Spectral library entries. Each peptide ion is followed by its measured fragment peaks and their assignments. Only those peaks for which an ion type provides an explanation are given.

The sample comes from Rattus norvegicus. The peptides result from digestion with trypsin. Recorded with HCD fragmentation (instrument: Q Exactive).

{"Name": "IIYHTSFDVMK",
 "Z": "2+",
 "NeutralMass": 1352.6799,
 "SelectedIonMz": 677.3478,
 "mzs": [147.1126,199.1805,227.1758,239.1143,273.1353,278.1533,301.1297,350.1333,377.2199,402.1774,414.2111,451.1820,473.7210,482.7316,492.2465,499.3029,527.2928,555.2574,564.2663,628.3434,726.3459,827.3970,964.4507,977.4695,1058.5204,1076.5417,1127.5222],
 "intensities": [49,100,52,13,19,47,60,7,21,10,9,9,8,16,8,14,9,11,11,9,30,76,44,31,6,22,48],
 "assignment": ["y1","a2","b2","internal HT","internal YH-CO","y2","internal YH","internal SFD","y3","internal YHT","internal IYH","internal TSFD","y8-H2O 2+","y8 2+","y4","a4","b4","y9-H2O 2+","y9 2+","b5","y6","y7","y8","b8","b9-H2O","b9","y9"]}
Match confidence: firm, 99%

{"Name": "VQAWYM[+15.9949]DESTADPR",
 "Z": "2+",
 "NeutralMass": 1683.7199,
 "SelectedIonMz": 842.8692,
 "mzs": [159.0919,175.1195,200.1033,211.1075,228.1348,230.1283,255.1463,258.1245,272.1717,299.1714,421.1855,485.2492,555.1760,646.3134,775.3599,890.3840,973.4231,1037.4114,1200.4896,1386.5663,1457.5934],
 "intensities": [3,8,2,6,26,2,2,4,100,19,3,2,1,3,2,5,3,4,7,2,4],
 "assignment": ["Imm-W","y1","internal QA","b2-NH3","b2","internal AW-CO","y2-NH3","internal AW","y2","b3","internal AWY","b4","internal YM[+15.9949]DE","y6","y7","y8","y9-CH4SO","y9","y10","y11","y12"]}
Match confidence: firm, 99%